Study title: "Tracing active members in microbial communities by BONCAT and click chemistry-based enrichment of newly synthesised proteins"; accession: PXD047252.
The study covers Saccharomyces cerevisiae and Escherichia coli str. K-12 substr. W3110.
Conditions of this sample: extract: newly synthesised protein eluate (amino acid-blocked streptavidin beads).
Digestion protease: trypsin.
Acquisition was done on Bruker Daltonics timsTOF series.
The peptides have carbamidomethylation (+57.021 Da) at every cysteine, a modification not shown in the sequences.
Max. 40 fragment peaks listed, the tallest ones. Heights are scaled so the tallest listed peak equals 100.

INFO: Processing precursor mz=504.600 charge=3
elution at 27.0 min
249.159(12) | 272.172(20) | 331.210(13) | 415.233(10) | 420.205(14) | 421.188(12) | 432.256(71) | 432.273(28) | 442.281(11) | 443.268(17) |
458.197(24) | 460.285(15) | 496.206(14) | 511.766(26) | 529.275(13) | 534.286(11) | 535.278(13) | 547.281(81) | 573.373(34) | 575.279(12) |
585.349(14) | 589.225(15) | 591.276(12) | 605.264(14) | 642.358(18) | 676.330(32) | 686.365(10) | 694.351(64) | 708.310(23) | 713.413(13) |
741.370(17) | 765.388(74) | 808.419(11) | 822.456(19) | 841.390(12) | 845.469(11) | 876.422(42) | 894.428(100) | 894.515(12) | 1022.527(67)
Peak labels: 331.210 (y3) | 415.233 (y4-NH3) | 432.256 (y4) | 511.766 (y9^2) | 529.275 (y5-H2O) | 547.281 (y5) | 694.351 (y6) | 765.388 (y7) | 876.422 (y8-H2O) | 894.428 (y8) | 1022.527 (y9)
Best hit: NVYIKEAFDTGVR
Probability: 0.99
PTMs: none | Formula: C68H106N18O21 | Monoisotopic mass: 1510.7780 Da | Share of listed intensity explained: 54% | From protein: Tryptophanase (tnaA, Q8XB34) | Protein positions: 152-164 | Protein's organism: Escherichia coli | Precursor neutral mass: 1510.778 Da | Order not fixed by the main ion series: N1-I4, G11-R13